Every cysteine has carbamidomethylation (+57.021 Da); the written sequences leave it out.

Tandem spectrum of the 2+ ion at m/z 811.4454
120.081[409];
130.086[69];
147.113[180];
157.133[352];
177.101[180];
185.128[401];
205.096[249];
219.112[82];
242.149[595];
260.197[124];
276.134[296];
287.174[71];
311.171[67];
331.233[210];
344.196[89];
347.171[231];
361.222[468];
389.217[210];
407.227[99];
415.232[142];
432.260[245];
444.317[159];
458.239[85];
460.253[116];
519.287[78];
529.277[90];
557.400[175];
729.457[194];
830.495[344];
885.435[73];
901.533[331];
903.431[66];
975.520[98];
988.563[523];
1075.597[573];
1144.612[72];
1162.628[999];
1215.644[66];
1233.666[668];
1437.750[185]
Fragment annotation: y1 +K 147.113, y2 +I 260.197, y3 +A 331.233, y4 +L 444.317, y5 +I 557.400, y8 +TGD 830.495, y9 +A 901.533, y10 +S 988.563, y11 +S 1075.597, y12 +S 1162.628, y13 +A 1233.666, y15 +GF 1437.750, b2 +AL 185.128, b3 +G 242.149, b4 +F 389.217, b5 +A 460.253, y1-NH3 130.086, y12-H2O 1144.612, y13-H2O 1215.644, b6-H2O 529.277, a2 157.133, a4 361.222, a5 432.260, int. GF-CO 177.101, int. GF 205.096, int. FA 219.112, int. GFA 276.134, imm(F) 120.081
Putative peptide: ALGFASSSATGDILAIK, 0.99
Modifications: none
Molecular formula: C72H120N18O24
Precursor error: +2.4 ppm
Explained intensity: 87%
Backbone bonds with an ion: 13 of 16
Protein match: Photosystem I reaction center subunit VI, chloroplastic (AXG93_1838s1400, A0A176WF41)
Protein positions: 111-127
Taxon: Marchantia polymorpha
Precursor neutral mass: 1620.876 Da
Peptide ends: one end was not made by the enzyme
Order not shown by the fragments: A1-L2, T10-D12

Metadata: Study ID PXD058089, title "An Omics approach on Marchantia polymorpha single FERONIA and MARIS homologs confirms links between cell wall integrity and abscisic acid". The biological source of the sample is Marchantia polymorpha. Conditions of this sample: run type: fraction series; material: thallus with rhizoids; pooled conditions: Tak-1, Tak-2, Mpfer-1, Mpmri-1; extract: strong cation exchange fractionation; fraction: SCX fraction 7. Proteolysis: trypsin. For these measurements the instrument was Q Exactive Plus and fragmentation was done by HCD.